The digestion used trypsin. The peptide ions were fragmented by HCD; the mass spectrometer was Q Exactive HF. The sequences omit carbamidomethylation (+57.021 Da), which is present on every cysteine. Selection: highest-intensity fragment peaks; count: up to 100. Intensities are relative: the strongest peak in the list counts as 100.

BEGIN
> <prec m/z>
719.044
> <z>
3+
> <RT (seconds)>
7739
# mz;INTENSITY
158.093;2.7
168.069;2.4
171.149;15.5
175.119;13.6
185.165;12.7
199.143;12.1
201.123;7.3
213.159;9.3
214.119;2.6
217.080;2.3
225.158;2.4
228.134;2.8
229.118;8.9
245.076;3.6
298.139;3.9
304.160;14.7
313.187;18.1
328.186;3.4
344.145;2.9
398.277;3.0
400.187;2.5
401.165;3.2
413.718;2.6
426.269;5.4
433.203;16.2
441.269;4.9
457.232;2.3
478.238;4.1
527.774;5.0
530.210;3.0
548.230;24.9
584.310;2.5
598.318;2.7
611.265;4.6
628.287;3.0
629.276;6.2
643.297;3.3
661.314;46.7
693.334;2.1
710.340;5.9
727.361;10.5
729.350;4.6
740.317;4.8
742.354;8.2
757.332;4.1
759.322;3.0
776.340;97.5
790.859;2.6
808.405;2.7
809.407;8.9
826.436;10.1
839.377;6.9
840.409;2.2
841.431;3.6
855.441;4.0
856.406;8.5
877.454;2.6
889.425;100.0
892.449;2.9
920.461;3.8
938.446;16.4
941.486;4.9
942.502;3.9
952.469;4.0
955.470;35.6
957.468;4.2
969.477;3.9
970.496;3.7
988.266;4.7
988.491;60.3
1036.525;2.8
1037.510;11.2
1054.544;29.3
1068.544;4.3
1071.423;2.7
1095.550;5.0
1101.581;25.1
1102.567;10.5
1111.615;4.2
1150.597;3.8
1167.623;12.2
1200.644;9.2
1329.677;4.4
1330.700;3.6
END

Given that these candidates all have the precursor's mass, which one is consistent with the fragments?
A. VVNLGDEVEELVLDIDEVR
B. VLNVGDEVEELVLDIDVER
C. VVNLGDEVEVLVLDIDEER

Which one? C, VVNLGDEVEVLVLDIDEER.

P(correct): 0.99
Labelled peaks: y1-NH3 = 158.093, a2 = 171.149, y1 = 175.119, internal VL-CO = 185.165, b2 = 199.143, internal EV-CO = 201.123, internal VL = 213.159, internal VN = 214.119, internal DE-CO = 217.080, internal NL = 228.134, internal EV = 229.118, internal DE = 245.076, y2 = 304.160, b3 = 313.187, internal VEV = 328.186, internal DEV = 344.145, a4 = 398.277, internal GDEV = 401.165, b4 = 426.269, y3 = 433.203, internal VEVL = 441.269, y4 = 548.230, b6 = 598.318, y5-H2O = 643.297, y5 = 661.314, b7-NH3 = 710.340, b7 = 727.361, y6 = 776.340, b8-NH3 = 809.407, b8 = 826.436, y7 = 889.425, b9-NH3 = 938.446, b9 = 955.470, y8 = 988.491, b10-H2O = 1036.525, b10-NH3 = 1037.510, b10 = 1054.544, y9 = 1101.581, b11-NH3 = 1150.597, b11 = 1167.623, y10 = 1200.644, y11 = 1329.677